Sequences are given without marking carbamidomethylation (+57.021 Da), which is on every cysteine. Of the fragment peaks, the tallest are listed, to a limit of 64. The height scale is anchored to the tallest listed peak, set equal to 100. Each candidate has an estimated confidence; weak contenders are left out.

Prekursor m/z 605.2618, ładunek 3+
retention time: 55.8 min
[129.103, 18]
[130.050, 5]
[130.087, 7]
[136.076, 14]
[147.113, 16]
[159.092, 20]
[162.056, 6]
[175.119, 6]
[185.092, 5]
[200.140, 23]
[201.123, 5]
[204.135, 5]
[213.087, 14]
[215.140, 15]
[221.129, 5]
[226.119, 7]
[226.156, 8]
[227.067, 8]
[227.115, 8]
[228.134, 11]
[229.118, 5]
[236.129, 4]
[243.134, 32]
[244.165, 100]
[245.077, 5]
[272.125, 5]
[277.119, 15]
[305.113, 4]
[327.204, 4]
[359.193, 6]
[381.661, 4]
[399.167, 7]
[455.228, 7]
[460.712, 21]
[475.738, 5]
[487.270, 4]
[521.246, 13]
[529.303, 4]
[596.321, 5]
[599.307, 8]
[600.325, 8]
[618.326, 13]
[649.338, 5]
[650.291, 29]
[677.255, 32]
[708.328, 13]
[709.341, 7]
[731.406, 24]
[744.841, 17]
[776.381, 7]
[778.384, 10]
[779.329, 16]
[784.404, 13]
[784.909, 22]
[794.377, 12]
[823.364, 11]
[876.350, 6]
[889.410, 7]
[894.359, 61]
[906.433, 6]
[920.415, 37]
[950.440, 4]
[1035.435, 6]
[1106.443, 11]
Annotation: y1 +K at 147.11, y2 +P at 244.17, y3 +D at 359.19, y5 +WY at 708.33, y6 +D at 823.36, y7 +P at 920.42, y7++ at 460.71, y8 +D at 1035.44, b4 at 521.25, b5 +E at 650.29, b6 +E at 779.33, b7 +D at 894.36, b9 +PD at 1106.44, y1-H2O at 129.10, y1-NH3 at 130.09, y2-H2O at 226.16, b2-NH3 at 227.12, b6-NH3++ at 381.66, b7-H2O at 876.35, DP-CO internal at 185.09, DP internal at 213.09, ED-H2O internal at 227.07, ED internal at 245.08, PDW internal at 399.17, PDWYD internal at 677.26, immonium Y at 136.08, immonium W at 159.09
Peptide candidates:
1) SRYNEEDPDWYDPK | 0.99
Mods: none
Elemental formula: C80H108N20O29
Intensity explained: 59%
Backbone bonds with an ion: 9 of 13
Species: Pristionchus pacificus
Observed mass: 1812.764 Da
Stretches of unproven order: S1-N4, W10-Y11

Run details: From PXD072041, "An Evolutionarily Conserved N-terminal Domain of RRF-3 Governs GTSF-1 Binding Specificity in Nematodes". Species in the dataset: Caenorhabditis briggsae and Pristionchus pacificus. The study tests whether the nematode GTSF-1 binds the RNA-dependent RNA polymerase RRF-3, rather than PIWI, across nematode species, and maps the binding domain. Immunoprecipitation with mass spectrometry of GTSF-1 from gravid adult lysates of C. briggsae and P. pacificus was compared with rabbit IgG control pull-downs or gtsf-1 deletion animals, with 4 biological replicates. The peptides come from proteins digested with trypsin. Spectra from Q Exactive Plus, fragmentation method HCD.